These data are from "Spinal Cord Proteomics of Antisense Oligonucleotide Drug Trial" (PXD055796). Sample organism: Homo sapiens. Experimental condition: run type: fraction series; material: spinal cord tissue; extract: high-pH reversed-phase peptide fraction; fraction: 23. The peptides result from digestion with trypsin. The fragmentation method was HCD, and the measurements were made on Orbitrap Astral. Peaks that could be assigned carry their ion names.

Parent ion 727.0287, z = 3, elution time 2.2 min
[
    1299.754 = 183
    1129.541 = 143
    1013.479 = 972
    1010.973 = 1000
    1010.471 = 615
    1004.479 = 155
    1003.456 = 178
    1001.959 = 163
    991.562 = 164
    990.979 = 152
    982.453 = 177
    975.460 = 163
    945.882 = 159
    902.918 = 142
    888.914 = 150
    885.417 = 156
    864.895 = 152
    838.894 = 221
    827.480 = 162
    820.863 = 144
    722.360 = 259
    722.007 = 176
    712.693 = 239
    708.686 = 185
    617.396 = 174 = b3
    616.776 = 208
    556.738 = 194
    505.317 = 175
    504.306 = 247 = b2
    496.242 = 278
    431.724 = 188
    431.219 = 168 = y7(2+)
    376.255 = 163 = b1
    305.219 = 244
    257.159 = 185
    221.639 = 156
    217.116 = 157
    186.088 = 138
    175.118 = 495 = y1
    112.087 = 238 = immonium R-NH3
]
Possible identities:
  (+304.21)-AQLGQEEEERGEC(+57.02)LAR (prob. 90%)
Modified residues: a TMTpro tag on the N-terminus and carbamidomethylation on C13
Elemental formula: C82[13C]7H148N26[15N]2O33S
Intensity explained: 15%
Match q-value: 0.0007
Protein match: Amyloid-beta A4 precursor protein-binding family A member 1 (APBA1, Q02410)
Position in protein: 62-77
Species: Homo sapiens
Observed mass: 2178.064 Da